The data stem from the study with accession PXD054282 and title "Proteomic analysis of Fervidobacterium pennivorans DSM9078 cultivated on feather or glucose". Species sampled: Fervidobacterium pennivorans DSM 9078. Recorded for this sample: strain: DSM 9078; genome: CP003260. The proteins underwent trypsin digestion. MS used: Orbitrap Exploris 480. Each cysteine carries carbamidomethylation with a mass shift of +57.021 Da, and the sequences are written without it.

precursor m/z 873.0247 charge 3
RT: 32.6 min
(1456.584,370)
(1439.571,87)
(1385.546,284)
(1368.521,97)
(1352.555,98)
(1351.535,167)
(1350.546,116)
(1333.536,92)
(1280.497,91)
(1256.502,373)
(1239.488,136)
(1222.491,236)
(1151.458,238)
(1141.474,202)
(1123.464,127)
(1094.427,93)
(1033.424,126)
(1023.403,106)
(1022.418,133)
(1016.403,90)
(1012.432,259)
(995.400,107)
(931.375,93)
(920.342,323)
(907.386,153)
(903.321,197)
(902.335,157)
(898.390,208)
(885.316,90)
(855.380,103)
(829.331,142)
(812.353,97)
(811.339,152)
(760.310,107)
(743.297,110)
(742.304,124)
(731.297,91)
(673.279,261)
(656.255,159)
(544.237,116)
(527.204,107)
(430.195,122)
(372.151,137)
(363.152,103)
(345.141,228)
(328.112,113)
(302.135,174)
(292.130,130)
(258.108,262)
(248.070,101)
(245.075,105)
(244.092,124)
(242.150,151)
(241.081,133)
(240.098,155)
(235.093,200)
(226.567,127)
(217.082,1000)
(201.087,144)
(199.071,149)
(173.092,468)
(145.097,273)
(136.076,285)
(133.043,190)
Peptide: TAEQNESCIQAEDENSREYQES
Assignment confidence: 0.99
Next best: none
Modifications: only the fixed ones; Error: +0.2 ppm; Share of listed intensity explained: 73%; Backbone bonds with an ion: 16 of 21; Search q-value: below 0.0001; Source protein: DnaJ-like protein (Ferpe_0977, H9UC44); Order taken from the database: T1-A2, S16-Y19, E21-S22
What each peak is: 217.08 = y2-18, 173.09 = b2, 1256.50 = y10, 1456.58 = y12, 920.34 = b8, 136.08 = imm(Y), 1385.55 = y11, 145.10 = a2, 258.11 = int EQ, 673.28 = b6, 1012.43 = y8, 345.14 = y3-18, 898.39 = y7, 1141.47 = y9, 235.09 = y2, 903.32 = b8-17, 133.04 = imm(C(cam)), 302.14 = b3, 656.26 = b6-17, 902.34 = b8-18, 240.10 = int EQ-18, 242.15 = int IQ, 201.09 = int AE, 372.15 = int EQN, 1239.49 = y10-17, 292.13 = int YQ, 1123.46 = y9-18, 1033.42 = b9, 742.30 = b7-18, 244.09 = int NE, 430.20 = b4, 544.24 = b5, 527.20 = b5-17, 760.31 = b7, 995.40 = y8-17, 245.08 = int ED, 363.15 = y3, 248.07 = int SC, 1368.52 = y11-17, 1016.40 = b9-17